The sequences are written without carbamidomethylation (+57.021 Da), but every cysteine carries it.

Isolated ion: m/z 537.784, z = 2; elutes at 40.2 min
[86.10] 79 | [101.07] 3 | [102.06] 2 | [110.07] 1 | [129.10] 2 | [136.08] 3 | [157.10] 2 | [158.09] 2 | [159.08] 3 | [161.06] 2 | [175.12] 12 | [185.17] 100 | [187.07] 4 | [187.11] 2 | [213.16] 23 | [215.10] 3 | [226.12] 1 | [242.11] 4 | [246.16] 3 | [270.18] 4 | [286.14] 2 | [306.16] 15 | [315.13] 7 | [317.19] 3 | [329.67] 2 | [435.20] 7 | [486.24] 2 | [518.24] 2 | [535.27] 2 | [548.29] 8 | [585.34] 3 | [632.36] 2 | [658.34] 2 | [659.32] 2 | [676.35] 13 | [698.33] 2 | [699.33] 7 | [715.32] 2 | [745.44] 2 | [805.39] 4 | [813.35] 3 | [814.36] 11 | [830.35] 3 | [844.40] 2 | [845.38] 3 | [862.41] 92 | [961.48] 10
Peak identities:
86.10  L/I immonium
101.07  Q immonium
102.06  E immonium
129.10  internal VG-CO
157.10  internal VG
158.09  y1-NH3
159.08  internal GE-CO
175.12  y1
185.17  a2
187.07  internal GE
213.16  b2
270.18  b3
286.14  internal VGE
306.16  y2
315.13  internal GEQ
329.67  y5-H2O++
435.20  y3
548.29  y4
659.32  y5-NH3
676.35  y5
805.39  y6
844.40  y7-H2O
845.38  y7-NH3
862.41  y7
961.48  y8
First choice: LVGEQIEMR
Reliability: confident, 99%
Modifications: none | Formula: C45H79N13O15S | Calculated mass: 1073.5539 Da | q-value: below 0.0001 | Protein match: Septum site-determining protein MinD (Pden_4712, A1BB79) | Position in protein: 218-226 | Species: Paracoccus denitrificans

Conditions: Source organism: Paracoccus denitrificans PD1222. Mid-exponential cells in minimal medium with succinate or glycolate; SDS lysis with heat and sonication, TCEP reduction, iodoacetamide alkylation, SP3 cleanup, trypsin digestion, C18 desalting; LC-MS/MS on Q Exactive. Proteins were subjected to digestion with trypsin. Instrument = Q Exactive.